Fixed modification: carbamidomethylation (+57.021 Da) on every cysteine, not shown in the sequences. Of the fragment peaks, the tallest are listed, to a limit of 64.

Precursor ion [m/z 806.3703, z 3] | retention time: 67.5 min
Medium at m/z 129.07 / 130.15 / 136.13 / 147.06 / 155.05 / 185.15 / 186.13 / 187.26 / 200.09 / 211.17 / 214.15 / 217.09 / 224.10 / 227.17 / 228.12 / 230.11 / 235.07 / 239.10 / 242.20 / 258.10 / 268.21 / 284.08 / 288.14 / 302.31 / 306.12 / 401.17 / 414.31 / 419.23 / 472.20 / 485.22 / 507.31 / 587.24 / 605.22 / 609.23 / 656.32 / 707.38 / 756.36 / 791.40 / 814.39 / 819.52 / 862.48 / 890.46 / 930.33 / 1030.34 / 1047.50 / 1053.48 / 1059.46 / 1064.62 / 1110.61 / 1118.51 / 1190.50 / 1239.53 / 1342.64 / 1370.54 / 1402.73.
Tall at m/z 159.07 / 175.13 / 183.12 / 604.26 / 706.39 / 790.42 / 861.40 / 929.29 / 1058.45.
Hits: {"SRPWEGTDEPGSAWAWPGFQR": "near certain"}
PTMs: none | Theoretical neutral mass: 2416.0985 Da | Intensity explained: 47% | Bond coverage: 10 of 20 | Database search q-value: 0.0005 | Protein match: Torsin-3A (TOR3A, Q9H497) | Organism: Homo sapiens | Measured neutral mass: 2416.089 Da | Specificity: one end was not made by the enzyme | Order not shown by the fragments: S1-E5, G6-D8, P10-S12, G18-Q20
Peak annotations:
604.26 y5
159.07 immonium W
861.40 y7
790.42 y6
929.29 b8
1058.45 b9
175.13 y1
1047.50 y8
587.24 y5-NH3
227.17 b2-NH3
1370.54 b13
507.31 y4
862.48 y7 isotope
605.22 y5 isotope
791.40 y6 isotope
1342.64 y12-NH3
930.33 b8 isotope
1059.46 b9 isotope
656.32 b5
814.39 b7 or b15++
1118.51 y9

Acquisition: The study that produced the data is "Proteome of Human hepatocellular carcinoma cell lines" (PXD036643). Sample species: Homo sapiens. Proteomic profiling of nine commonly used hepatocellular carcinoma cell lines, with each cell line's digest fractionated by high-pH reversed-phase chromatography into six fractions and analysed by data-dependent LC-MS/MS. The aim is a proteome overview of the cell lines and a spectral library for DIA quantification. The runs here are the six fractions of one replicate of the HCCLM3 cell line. Sample conditions: run type: fraction series; strain: HCCLM3; material: cultured cells; health: hepatocellular carcinoma; medium: DMEM with 10% fetal bovine serum; extract: whole-cell lysate tryptic peptides, high-pH reversed-phase fractionated; fraction: 6. Proteins were proteolysed with trypsin. Tandem mass spectra were obtained on Q Exactive HF by means of HCD fragmentation. MS2 resolution: low (0.5 m/z tolerance).